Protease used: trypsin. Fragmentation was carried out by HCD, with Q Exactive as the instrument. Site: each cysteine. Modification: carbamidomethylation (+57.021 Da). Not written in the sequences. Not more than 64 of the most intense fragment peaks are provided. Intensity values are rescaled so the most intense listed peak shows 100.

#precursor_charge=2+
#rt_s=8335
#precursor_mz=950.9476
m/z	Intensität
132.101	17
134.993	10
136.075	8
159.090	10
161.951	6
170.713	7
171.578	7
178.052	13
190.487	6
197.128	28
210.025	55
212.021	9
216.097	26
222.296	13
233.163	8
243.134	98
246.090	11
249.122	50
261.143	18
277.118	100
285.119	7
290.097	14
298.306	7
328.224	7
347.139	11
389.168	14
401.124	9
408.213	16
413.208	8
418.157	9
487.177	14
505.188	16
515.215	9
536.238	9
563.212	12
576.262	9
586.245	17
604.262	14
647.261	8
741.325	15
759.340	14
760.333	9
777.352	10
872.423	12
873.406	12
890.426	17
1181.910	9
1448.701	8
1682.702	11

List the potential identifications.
{"MNTSETLLSQSSDVFEL": 0.99}

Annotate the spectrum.
132.10 y(1), 243.13 y(2)-H2O, 246.09 b(2), 261.14 y(2), 290.10 internal SSD, 328.22 internal TLL, 347.14 b(3), 389.17 internal SSDV, 408.21 y(3), 418.16 internal QSSD, 563.21 b(5), 759.34 b(7)-H2O, 777.35 b(7), 872.42 b(8)-H2O, 873.41 b(8)-NH3, 890.43 b(8)

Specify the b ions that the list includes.
b2, b3, b5, b7 and b8.